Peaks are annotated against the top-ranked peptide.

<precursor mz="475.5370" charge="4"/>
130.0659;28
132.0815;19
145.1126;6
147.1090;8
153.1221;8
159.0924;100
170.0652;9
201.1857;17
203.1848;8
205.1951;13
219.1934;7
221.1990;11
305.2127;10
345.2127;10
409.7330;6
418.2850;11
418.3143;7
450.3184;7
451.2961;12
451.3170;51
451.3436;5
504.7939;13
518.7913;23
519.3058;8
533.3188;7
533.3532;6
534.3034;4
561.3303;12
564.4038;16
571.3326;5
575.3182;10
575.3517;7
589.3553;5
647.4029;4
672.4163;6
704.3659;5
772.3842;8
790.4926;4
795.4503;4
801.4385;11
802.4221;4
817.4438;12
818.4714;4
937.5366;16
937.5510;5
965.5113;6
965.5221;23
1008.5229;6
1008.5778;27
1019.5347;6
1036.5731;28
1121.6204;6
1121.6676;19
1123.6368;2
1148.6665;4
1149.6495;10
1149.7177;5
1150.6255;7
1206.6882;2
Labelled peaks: 159.0924 immonium W | 305.2127 intact tag | 345.2127 b3^2+ | 409.7330 b4^2+ | 451.3170 y1 | 518.7913 b6^2+ | 533.3188 b2 | 564.4038 y2 | 801.4385 b4-NH3 | 818.4714 b4 | 937.5366 a5 | 965.5221 b5 | 1008.5778 a6 | 1019.5347 b6-NH3 | 1036.5731 b6 | 1149.6495 b7
Peptide candidates: {"(itraq8)-IDREFALWLK(itraq8)": "99%"}
PTMs: an iTRAQ 8-plex tag on the N-terminus and an iTRAQ 8-plex tag on K10
Intensity explained: 49%
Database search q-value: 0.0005
Source protein: SMC hinge domain-containing protein (SMCHD1, A0ABI7WCF7)
Location: 552-561
Taxon: Felis catus
Measured neutral mass: 1898.119 Da

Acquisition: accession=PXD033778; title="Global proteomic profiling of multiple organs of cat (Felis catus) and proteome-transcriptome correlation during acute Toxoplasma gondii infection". Sample from Felis catus. Conditions of this sample: time: 7 days post-infection. Peptides were produced with trypsin as the protease. Analysis was carried out on TripleTOF 5600.